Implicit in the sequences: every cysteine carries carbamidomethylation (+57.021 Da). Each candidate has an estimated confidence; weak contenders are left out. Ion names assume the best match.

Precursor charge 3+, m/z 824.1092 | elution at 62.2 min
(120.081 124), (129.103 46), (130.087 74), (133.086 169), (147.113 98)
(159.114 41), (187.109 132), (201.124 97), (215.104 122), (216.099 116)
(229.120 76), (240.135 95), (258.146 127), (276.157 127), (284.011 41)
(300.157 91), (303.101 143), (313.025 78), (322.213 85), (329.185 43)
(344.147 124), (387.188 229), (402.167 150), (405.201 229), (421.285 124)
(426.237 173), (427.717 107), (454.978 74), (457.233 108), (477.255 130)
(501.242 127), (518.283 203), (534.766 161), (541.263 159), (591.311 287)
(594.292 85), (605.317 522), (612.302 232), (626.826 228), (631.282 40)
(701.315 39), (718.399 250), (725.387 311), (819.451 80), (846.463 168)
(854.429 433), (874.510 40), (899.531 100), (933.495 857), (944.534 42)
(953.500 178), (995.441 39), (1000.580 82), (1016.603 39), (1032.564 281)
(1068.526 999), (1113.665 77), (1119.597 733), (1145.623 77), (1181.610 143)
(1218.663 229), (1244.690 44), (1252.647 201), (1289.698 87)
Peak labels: 147.11: y1; 276.16: y2; 405.20: y3; 518.28: y4; 605.32: y5; 718.40: y6; 846.46: y7; 933.50: y8; 1032.56: y9; 1119.60: y10; 1218.66: y11; 1289.70: y12; 426.24: b4; 541.26: b5; 612.30: b6; 725.39: b7; 854.43: b8; 953.50: b9; 1068.53: b10; 1181.61: b11; 1252.65: b12; 129.10: y1-H2O; 130.09: y1-NH3; 258.15: y2-H2O; 387.19: y3-H2O; 594.29: b6-H2O; 159.11: internal VS-CO; 187.11: internal VS; 201.12: internal SL; 215.10: internal VD; 216.10: internal SQ; 229.12: internal EV; 300.16: internal DAL; 329.19: internal SLQ; 344.15: internal EVD; 457.23: internal LEVD
Proposed peptides:
1) PSLQDALEVDLAVSVSQISIEEK (confidence 99%)
Calculated mass: 2469.2850 Da
Precursor error: +8.4 ppm
Bonds covered: 19 of 22
From protein: Glycogenin-2 (GYG2, O15488)
Location: 441-463
Precursor neutral mass: 2469.306 Da
Order not shown by the fragments: P1-Q4

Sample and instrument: Origin (species): Homo sapiens. How were the ions fragmented? By HCD.